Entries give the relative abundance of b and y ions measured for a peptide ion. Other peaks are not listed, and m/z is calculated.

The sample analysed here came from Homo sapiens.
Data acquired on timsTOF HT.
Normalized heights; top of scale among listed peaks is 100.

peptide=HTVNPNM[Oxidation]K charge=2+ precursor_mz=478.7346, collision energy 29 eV
239.114 38 b2
452.225 100 b4
505.244 29 y4
549.278 31 b5
619.287 35 y5
819.403 54 y7

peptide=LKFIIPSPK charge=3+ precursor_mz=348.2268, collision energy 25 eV
244.166 84 y2
331.198 100 y3
389.255 44 b3
428.250 64 y4
502.339 55 b4

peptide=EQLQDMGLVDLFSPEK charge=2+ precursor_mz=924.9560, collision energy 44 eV
258.108 59 b2
276.155 9 y2
371.193 65 b3
373.208 100 y3
460.240 51 y4
499.251 42 b4
607.309 29 y5
614.278 11 b5
720.393 36 y6
745.319 33 b6
802.340 21 b7
835.420 68 y7
915.424 15 b8
934.488 75 y8
1014.492 16 b9
1047.572 27 y9
1104.594 61 y10
1129.519 9 b10
1235.634 29 y11
1242.604 10 b11
1350.661 43 y12
1389.672 12 b12
1476.704 9 b13
1478.720 30 y13
1591.804 10 y14

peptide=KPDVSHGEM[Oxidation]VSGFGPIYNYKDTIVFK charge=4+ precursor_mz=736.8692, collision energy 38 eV
226.155 64 b2
294.181 35 y2
425.706 43 b8++
425.755 58 y7++
548.758 86 b10++
607.381 27 y5
620.785 48 b12++
645.840 30 y10++
664.341 29 b6
694.319 100 b13++
722.830 48 b14++
750.909 31 y12++
852.953 78 y14++
924.980 30 y16++
1013.567 46 y8
1127.609 30 y9
1290.673 24 y10
1403.757 61 y11

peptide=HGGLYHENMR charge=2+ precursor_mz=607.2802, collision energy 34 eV
252.109 35 b3
306.159 45 y2
365.193 92 b4
420.202 29 y3
528.257 100 b5
549.245 83 y4
665.315 30 b6
686.304 62 y5
794.358 33 b7
849.367 68 y6
908.401 19 b8
962.451 34 y7
1019.473 48 y8
1039.441 35 b9
1076.494 22 y9

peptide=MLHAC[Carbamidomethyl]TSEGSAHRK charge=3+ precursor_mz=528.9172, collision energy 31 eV
440.273 69 y3
453.228 32 b4
613.258 43 b5
655.363 100 y6
670.810 93 y12++
784.406 73 y7
972.486 37 y9